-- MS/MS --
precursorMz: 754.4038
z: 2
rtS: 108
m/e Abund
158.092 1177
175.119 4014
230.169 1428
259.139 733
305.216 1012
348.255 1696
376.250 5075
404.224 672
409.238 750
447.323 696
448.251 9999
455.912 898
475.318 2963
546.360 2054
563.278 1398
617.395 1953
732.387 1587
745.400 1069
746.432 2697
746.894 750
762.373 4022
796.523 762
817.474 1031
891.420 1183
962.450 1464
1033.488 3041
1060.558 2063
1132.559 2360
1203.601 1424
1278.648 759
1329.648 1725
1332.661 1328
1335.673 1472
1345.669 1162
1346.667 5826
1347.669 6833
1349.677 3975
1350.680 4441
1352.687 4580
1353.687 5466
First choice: [TMTpro]-AVAAEAQDTATR - 0.99
PTMs: a TMTpro tag on the N-terminus
Formula: C56[13C]7H107N17[15N]2O23
Theoretical neutral mass: 1506.7963 Da
Precursor error: -2.1 ppm
Backbone bonds with an ion: 9 of 11
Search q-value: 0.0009
Protein match: Laminin subunit alpha-5 (LAMA5, O15230)
Location: 2634-2645
Organism: Homo sapiens
Precursor neutral mass: 1506.793 Da
Order not fixed by the main ion series: T9-T11
Assigned peaks: 158.092 (y1-NH3+); 175.119 (y1+); 259.139 (y2-NH3+); 305.216 (whole tag); 348.255 (a1+); 376.250 (b1+); 447.323 (a2+); 448.251 (y4+); 475.318 (b2+); 546.360 (b3+); 563.278 (y5+); 617.395 (b4+); 745.400 (prec-H2O++); 746.432 (b5+); 762.373 (y7+); 817.474 (b6+); 891.420 (y8+); 962.450 (y9+); 1033.488 (y10+); 1060.558 (b8+); 1132.559 (y11+)

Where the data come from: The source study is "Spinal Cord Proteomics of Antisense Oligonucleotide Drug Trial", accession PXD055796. Taxonomy: Homo sapiens. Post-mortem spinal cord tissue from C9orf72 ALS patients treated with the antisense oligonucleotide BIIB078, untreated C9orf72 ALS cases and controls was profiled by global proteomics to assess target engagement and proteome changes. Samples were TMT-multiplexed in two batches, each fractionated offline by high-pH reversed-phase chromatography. The sample: run type: fraction series; material: spinal cord tissue; extract: high-pH reversed-phase peptide fraction; fraction: 43. The protease used was trypsin. The fragmentation method was HCD, and the measurements were made on Orbitrap Astral.